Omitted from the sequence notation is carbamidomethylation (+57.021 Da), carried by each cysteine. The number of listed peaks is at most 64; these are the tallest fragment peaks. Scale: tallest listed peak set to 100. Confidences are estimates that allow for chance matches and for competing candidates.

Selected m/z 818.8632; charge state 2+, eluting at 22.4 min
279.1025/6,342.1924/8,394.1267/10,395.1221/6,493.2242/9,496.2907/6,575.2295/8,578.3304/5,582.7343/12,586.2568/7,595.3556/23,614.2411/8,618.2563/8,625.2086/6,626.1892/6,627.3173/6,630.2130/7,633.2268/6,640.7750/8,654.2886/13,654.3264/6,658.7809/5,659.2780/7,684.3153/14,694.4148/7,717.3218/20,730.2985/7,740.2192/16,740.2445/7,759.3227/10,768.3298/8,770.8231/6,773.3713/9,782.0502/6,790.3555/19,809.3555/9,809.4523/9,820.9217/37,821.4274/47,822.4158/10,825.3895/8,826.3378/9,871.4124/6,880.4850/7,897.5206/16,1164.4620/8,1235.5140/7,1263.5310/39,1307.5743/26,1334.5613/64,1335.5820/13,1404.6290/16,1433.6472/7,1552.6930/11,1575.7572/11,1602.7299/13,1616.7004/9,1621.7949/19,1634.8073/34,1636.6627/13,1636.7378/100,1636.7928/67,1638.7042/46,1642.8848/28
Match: YDDACDPKQAVAVAN 99%
Elemental formula: C68H105N19O26S
Calculated mass: 1635.7199 Da
Mass error: -4.9 ppm
Intensity explained: 34%
Bond coverage: 7 of 14
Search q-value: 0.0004
Observed mass: 1635.712 Da
Stretches of unproven order: Y1-D2, A4-D6, P7-A10, A14-N15
Annotation:
279.1025: b2
394.1267: b3
582.7343: b10++
595.3556: internal PKQAVA
658.7809: b12-H2O++
659.2780: b12-NH3++
717.3218: b13++
740.2192: b6
880.4850: y9-NH3
897.5206: y9
1164.4620: b10
1263.5310: b11
1334.5613: b12
1433.6472: b13
1636.7378: parent

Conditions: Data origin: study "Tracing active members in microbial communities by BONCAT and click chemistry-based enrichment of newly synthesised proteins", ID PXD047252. The study covers Saccharomyces cerevisiae and Escherichia coli str. K-12 substr. W3110. The sample: extract: newly synthesised protein eluate (amino acid-blocked streptavidin beads). The proteins had been digested by trypsin. Instrument used: Bruker Daltonics timsTOF series.